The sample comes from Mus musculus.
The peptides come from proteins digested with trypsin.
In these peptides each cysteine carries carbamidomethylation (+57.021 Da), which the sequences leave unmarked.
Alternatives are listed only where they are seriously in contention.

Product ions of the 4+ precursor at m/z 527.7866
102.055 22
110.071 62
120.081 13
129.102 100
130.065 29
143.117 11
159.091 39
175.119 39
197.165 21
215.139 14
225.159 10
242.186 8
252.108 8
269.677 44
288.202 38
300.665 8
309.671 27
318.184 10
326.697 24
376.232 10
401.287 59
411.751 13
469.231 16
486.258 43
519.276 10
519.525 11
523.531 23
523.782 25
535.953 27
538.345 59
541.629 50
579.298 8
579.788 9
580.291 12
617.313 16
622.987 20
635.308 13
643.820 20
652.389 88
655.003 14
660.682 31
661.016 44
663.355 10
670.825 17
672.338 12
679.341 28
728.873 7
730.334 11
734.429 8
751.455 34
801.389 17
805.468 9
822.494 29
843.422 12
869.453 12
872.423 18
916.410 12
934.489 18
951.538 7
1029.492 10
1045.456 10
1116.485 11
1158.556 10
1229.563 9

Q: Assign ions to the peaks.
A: 175.119 is y1; 288.202 is y2; 401.287 is y3; 538.345 is y4; 269.677 is y4++; 652.389 is y5; 326.697 is y5++; 751.455 is y6; 376.232 is y6++; 822.494 is y7; 411.751 is y7++; 951.538 is y8; 541.629 is y13+++; 869.453 is y14++; 622.987 is y15+++; 660.682 is y16+++; 242.186 is b2; 486.258 is b4; 579.298 is b9++; 643.820 is b10++; 679.341 is b11++; 728.873 is b12++; 318.184 is y5-NH3++; 734.429 is y6-NH3; 805.468 is y7-NH3; 225.159 is b2-NH3; 469.231 is b4-NH3; 635.308 is b10-NH3++; 670.825 is b11-NH3++; 523.531 is p-NH3++++; 252.108 is NH internal; 102.055 is Imm-E; 110.071 is Imm-H; 159.091 is Imm-W; 523.782 is p-NH3++++ iso1; 661.016 is y16+++ iso1

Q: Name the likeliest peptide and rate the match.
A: KLEDLRSEWEAVNHLLR
Match probability: 99%